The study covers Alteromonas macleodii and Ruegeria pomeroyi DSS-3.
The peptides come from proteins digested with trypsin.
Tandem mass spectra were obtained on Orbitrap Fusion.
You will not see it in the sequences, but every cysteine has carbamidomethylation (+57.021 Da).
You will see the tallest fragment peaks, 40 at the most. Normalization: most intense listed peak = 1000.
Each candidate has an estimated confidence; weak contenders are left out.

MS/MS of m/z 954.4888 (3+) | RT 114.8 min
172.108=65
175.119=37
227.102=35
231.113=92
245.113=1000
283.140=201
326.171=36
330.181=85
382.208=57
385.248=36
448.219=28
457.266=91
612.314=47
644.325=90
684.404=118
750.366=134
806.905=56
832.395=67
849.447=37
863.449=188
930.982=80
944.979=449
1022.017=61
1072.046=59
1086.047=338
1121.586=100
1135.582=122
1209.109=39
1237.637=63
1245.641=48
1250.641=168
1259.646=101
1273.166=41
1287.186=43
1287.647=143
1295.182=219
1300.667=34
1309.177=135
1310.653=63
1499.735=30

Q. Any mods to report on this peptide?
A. No modifications to list.

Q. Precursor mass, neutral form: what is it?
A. By the relation M = (m/z − 1.00728) × 3, M is 2860.445 Da.

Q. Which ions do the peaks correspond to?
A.
245.113	y2 +PE
832.395	b7
1287.647	b11
644.325	b11(2+)
1499.735	b13 +PD
750.366	b13(2+)
806.905	b14(2+) +L
863.449	b15(2+) +I
944.979	b16(2+) +Y
1022.017	b18(2+) +PG
1086.047	b19(2+) +Q
1135.582	b20(2+) +V
1209.109	b21(2+) +F
1259.646	b22(2+) +T
1309.177	b23(2+) +V
227.102	y2-H2O
326.171	y3-H2O
1250.641	b22-H2O(2+)
1300.667	b23-NH3(2+)
283.140	int(PGQ)
382.208	int(PGQV)

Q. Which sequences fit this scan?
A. VFEANRDAIRDPDLIYPGQVFTVPE
Posterior probability: 99%
Other possibilities: none

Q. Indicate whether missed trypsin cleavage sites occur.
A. Number missed: 2, directly after R6 and R10.

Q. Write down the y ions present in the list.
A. y2.

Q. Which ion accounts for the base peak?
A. The peak at m/z 245.113 belongs to y2, i.e. the last 2 residues (PE), charge 1+.

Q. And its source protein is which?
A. LysM domain protein (SPO2336, Q5LQZ6, Ruegeria pomeroyi), residues 528 to 552.